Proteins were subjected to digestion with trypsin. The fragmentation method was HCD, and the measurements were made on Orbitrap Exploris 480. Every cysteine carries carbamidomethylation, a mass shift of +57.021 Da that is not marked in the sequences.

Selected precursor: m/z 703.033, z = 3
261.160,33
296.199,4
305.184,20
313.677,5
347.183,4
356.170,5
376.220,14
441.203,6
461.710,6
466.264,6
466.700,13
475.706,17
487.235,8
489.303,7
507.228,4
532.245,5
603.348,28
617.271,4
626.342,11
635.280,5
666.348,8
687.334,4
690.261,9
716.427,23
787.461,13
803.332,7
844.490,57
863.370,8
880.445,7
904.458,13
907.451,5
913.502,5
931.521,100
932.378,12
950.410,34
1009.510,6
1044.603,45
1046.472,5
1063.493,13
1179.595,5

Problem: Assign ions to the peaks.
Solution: 305.184 is y3, 376.220 is y4, 489.303 is y5, 603.348 is y6, 716.427 is y7, 787.461 is y8, 844.490 is y9, 931.521 is y10, 466.264 is y10 2+, 1044.603 is y11, 261.160 is b2, 507.228 is b4, 635.280 is b6, 863.370 is b9, 950.410 is b10, 1063.493 is b11, 913.502 is y10-H2O, 617.271 is b6-H2O, 932.378 is b10-H2O, 1046.472 is b11-NH3

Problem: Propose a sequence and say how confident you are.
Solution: FLMDGAGGNSLLSGALNLATGK
How sure: 99%

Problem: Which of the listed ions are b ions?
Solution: b2, b4, b6, b9, b10 and b11.

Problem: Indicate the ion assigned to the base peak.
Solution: That's y10 at m/z 931.521, in other words the last 10 residues (SGALNLATGK), charge 1+.

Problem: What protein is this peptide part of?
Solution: Uncharacterized protein (MXAN_4552, Q1D3Q3), residues 71 to 92.